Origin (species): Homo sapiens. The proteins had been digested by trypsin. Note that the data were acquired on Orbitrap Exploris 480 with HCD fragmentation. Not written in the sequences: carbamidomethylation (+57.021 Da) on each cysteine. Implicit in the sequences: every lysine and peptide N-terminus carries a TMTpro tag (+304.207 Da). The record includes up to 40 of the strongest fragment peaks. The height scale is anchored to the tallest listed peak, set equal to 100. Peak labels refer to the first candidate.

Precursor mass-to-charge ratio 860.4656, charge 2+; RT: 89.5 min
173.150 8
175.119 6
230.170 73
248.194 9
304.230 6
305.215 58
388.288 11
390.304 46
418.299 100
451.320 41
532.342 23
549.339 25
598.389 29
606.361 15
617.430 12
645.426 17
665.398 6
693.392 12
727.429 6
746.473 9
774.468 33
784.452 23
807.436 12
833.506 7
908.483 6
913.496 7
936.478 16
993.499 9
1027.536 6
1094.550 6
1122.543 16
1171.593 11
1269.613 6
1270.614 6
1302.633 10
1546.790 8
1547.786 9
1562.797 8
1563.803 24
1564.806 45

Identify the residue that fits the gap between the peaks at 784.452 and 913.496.
The distance between the peaks is 129.044, which fits the residue mass of glutamate (E), 129.043.

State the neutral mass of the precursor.
Multiplying (m/z − 1.00728) by 2 gives a neutral mass of 1718.917 Da.

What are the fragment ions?
- y1+, 451.320
- y2+, 598.389
- y3+, 727.429
- y4+, 784.452
- y5+, 913.496
- y6+, 1027.536
- y8+, 1171.593
- y9+, 1302.633
- b1+, 418.299
- b2+, 549.339
- b3+, 606.361
- b4+, 693.392
- b5+, 807.436
- b6+, 936.478
- b7+, 993.499
- b8+, 1122.543
- b9+, 1269.613
- a1+, 390.304
- a4+, 665.398
- a6+, 908.483
- a8+, 1094.550
- tag ion, 305.215
- b9+ isotope, 1270.614

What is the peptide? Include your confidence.
LMGSNEGEFK [0.99]

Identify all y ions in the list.
y1, y2, y3, y4, y5, y6, y8 and y9.

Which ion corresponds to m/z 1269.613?
mz=1269.613; ion=b9+; description=the first 9 residues (LMGSNEGEF), charge 1+